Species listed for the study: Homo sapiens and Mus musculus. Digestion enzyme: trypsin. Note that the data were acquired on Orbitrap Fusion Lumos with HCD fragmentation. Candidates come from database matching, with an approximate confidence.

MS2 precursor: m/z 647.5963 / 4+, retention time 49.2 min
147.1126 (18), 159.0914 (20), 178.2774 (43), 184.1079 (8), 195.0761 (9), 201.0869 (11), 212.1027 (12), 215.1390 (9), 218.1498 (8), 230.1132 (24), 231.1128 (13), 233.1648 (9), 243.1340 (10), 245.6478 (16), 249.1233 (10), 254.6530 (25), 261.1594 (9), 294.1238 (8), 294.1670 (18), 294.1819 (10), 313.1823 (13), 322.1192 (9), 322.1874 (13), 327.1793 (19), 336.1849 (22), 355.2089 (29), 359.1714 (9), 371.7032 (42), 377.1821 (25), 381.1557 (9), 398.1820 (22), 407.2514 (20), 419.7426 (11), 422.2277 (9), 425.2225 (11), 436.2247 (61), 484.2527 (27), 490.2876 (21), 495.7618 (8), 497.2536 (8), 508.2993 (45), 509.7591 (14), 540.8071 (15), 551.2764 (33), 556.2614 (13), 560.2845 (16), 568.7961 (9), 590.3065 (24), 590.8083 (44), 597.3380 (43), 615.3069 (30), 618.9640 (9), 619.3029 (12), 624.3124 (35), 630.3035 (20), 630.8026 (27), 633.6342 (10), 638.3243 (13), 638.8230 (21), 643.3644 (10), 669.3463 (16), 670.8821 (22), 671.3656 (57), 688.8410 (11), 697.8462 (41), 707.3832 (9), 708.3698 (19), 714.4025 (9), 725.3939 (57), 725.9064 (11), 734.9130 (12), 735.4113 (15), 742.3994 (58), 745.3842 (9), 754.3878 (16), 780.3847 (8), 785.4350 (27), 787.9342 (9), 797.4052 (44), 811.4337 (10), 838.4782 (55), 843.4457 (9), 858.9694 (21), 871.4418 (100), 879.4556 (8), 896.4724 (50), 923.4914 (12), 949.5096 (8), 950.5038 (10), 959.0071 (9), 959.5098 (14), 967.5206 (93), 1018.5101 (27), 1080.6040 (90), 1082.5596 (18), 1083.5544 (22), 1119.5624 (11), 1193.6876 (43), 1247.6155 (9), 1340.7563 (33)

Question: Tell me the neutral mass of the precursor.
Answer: 2586.356 Da. Working: subtract the proton mass 1.00728 from the m/z, then multiply by 4.

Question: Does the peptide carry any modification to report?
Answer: No, none to report.

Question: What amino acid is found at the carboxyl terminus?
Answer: K = lysine.

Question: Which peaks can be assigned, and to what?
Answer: 147.1126 y(1), 218.1498 y(2), 355.2089 y(3), 484.2527 y(4), 597.3380 y(5), 725.3939 y(6), 838.4782 y(7), 419.7426 y(7)++, 967.5206 y(8), 1080.6040 y(9), 540.8071 y(9)++, 1193.6876 y(10), 1340.7563 y(11), 670.8821 y(11)++, 734.9130 y(12)++, 785.4350 y(13)++, 858.9694 y(14)++, 923.4914 y(15)++, 959.0071 y(16)++, 294.1670 b(2), 407.2514 b(3), 508.2993 b(4), 254.6530 b(4)++, 671.3656 b(5), 336.1849 b(5)++, 742.3994 b(6), 371.7032 b(6)++, 871.4418 b(7), 436.2247 b(7)++, 1018.5101 b(8), 509.7591 b(8)++, 1119.5624 b(9), 560.2845 b(9)++, 1247.6155 b(10), 624.3124 b(10)++, 697.8462 b(11)++, 754.3878 b(12)++, 707.3832 y(6)-H2O, 708.3698 y(6)-NH3, 949.5096 y(8)-H2O, 725.9064 y(12)-H2O++, 1082.5596 y(18)-NH3++, 490.2876 b(4)-H2O, 245.6478 b(4)-H2O++, 327.1793 b(5)-H2O++, 551.2764 b(9)-H2O++, 615.3069 b(10)-H2O++, 688.8410 b(11)-H2O++, 745.3842 b(12)-H2O++, 643.3644 a(5), 714.4025 a(6), 843.4457 a(7), 201.0869 internal AE, 215.1390 internal LT, 230.1132 internal TQ, 231.1128 internal FT-H2O, 233.1648 internal FL-CO, 243.1340 internal LE, 249.1233 internal FT, 261.1594 internal FL, 359.1714 internal FTQ-H2O, 377.1821 internal FTQ, 735.4113 y(12)++ iso1, 959.5098 y(16)++ iso1

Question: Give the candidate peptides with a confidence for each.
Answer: RHLTYAEFTQFLLEIQLEHAK
ID confidence: 0.99
Probably mixed in: NPWVQIMMFK [z=2] - 212.1027 b(2), 294.1819 y(2), 398.1820 b(3), 425.2225 y(3), 497.2536 b(4), 556.2614 y(4), 669.3463 y(5), 797.4052 y(6), 896.4724 y(7)